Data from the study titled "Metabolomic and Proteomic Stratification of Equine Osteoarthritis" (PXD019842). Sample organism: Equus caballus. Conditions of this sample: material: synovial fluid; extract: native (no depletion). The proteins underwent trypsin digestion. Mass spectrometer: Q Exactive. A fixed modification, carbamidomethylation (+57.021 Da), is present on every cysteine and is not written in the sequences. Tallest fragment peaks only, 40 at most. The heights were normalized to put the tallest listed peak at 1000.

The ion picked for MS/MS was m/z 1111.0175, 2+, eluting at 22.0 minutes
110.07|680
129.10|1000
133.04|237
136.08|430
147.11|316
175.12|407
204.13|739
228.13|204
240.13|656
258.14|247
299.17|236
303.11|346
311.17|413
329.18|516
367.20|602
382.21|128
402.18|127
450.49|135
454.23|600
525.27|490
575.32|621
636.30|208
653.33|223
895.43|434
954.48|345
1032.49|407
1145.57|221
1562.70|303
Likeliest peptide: EKAACVCQELHNQQASYGK (almost certain, 99%)
Mods: only the fixed ones
Elemental formula: C91H145N29O32S2
Theoretical neutral mass: 2220.0052 Da
Explained intensity: 83%
Bonds covered: 12 of 18
Order taken from the database: E1-K2, A4-V6, C7-E9, N12-Q13
Assigned peaks:
  110.07 imm. H
  129.10 y1-H2O
  133.04 imm. C(cam)
  136.08 imm. Y
  147.11 y1
  204.13 y2
  240.13 b2-H2O
  258.14 b2
  303.11 internal AAC
  311.17 b3-H2O
  329.18 b3
  367.20 y3
  382.21 b4-H2O
  402.18 internal AACV
  454.23 y4
  525.27 y5
  636.30 y6-NH3
  653.33 y6
  895.43 y8
  1032.49 y9
  1145.57 y10
  1562.70 y13